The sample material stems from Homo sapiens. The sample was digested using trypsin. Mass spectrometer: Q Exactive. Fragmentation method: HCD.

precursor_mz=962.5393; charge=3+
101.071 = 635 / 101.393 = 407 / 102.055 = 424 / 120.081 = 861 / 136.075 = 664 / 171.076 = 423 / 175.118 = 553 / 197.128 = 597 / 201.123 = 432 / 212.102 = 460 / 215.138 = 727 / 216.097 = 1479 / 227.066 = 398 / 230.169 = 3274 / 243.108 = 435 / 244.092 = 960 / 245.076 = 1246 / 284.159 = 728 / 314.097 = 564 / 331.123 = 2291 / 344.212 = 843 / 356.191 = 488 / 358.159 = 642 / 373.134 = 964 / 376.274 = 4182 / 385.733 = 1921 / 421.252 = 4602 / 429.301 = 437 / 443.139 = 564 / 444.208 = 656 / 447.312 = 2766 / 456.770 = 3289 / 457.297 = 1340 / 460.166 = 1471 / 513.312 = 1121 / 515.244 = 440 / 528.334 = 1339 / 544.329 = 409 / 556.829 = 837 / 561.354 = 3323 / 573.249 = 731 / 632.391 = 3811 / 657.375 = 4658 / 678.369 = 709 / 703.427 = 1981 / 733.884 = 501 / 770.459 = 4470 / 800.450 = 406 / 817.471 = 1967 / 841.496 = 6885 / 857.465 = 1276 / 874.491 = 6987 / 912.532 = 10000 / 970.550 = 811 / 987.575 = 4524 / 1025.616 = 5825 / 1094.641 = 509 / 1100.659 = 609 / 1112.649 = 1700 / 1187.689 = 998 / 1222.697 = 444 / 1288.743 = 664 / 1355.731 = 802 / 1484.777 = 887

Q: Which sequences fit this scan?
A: (+229.16)-NIAELAALSQDELTSILGNAANAK(+229.16)
Estimated confidence: 0.99

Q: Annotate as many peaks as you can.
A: 376.274 [y1], 447.312 [y2], 561.354 [y3], 632.391 [y4], 703.427 [y5], 817.471 [y6], 874.491 [y7], 987.575 [y8], 1100.659 [y9], 1187.689 [y10], 1288.743 [y11], 344.212 [b1], 457.297 [b2], 528.334 [b3], 657.375 [b4], 770.459 [b5], 841.496 [b6], 912.532 [b7], 1025.616 [b8], 1112.649 [b9], 1355.731 [b11], 1484.777 [b12], 544.329 [y3-NH3], 800.450 [y6-NH3], 857.465 [y7-NH3], 970.550 [y8-NH3], 1094.641 [b9-H2O], 1222.697 [b10-H2O], 429.301 [a2], 197.128 [internal LT-H2O], 201.123 [internal LS], 215.138 [internal LT], 216.097 [internal SQ], 227.066 [internal DE-H2O], 243.108 [internal GNA], 244.092 [internal QD], 245.076 [internal DE], 331.123 [internal SQD], 356.191 [internal LGNA], 358.159 [internal DEL], 373.134 [internal QDE], 444.208 [internal LSQD], 460.166 [internal SQDE], 101.071 [imm Q], 102.055 [imm E], 230.169 [whole tag]

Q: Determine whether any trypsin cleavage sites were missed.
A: Zero.

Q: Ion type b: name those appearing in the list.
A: b1, b2, b3, b4, b5, b6, b7, b8, b9, b11 and b12.

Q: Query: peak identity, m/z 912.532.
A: That's b7 at m/z 912.532, in other words the first 7 residues (NIAELAA), charge 1+.